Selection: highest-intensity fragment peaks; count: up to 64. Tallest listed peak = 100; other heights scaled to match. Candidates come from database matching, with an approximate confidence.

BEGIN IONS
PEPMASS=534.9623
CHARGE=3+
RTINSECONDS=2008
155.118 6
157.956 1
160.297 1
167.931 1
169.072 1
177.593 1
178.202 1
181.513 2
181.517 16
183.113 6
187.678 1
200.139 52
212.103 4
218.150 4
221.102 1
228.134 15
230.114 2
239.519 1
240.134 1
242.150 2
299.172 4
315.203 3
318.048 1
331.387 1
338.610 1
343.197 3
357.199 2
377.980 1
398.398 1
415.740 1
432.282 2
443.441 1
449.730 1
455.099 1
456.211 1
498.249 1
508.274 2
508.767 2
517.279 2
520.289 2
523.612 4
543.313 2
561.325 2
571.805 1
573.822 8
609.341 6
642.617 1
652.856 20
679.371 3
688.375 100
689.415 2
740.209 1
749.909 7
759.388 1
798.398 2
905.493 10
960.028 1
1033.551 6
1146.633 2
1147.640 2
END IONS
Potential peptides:
* NIASALQSEKETLAK (confidence 0.99)
Modified residues: none; Theoretical neutral mass: 1601.8625 Da; Error: +1.6 ppm; Bond coverage: 10 of 14; Precursor neutral mass: 1601.865 Da; Residues whose order the peaks leave open: N1-I2, S8-E9, T12-L13, A14-K15
Assignments: a2 (200.139); ASA-18 internal (212.103); y2 (218.150); b2 (228.134); ASA internal (230.114); LQ internal (242.150); b3 (299.172); IASA internal (343.197); y4 (432.282); y9-18^2 (508.274); y9-17^2 (508.767); y9^2 (517.279); y5-18 (543.313); y5 (561.325); y10^2 (573.822); y11^2 (609.341); y12^2 (652.856); y13-18^2 (679.371); y13^2 (688.375); y6 (689.415); y8 (905.493); y9 (1033.551); y10 (1146.633); y10+i (1147.640)

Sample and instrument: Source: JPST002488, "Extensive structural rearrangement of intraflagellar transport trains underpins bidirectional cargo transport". The sample material stems from Chlamydomonas reinhardtii. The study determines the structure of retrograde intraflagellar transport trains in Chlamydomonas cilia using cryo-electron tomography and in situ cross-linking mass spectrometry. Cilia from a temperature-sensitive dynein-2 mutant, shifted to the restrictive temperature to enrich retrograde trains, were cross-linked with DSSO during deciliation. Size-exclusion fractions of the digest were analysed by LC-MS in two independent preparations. Recorded for this sample: strain: CC-4422 (dhc1b-3, mt+); genotype: dhc1b-3 temperature-sensitive dynein-2 heavy chain mutant; material: cilia; treatment: 34 °C for 10 hours, in situ DSSO cross-linking; medium: Tris-acetate-phosphate (TAP); extract: DSSO cross-linked peptides, size exclusion chromatography fraction; fraction: SEC C4. Digestion protease: trypsin. Mass spectrometer used: Orbitrap Eclipse.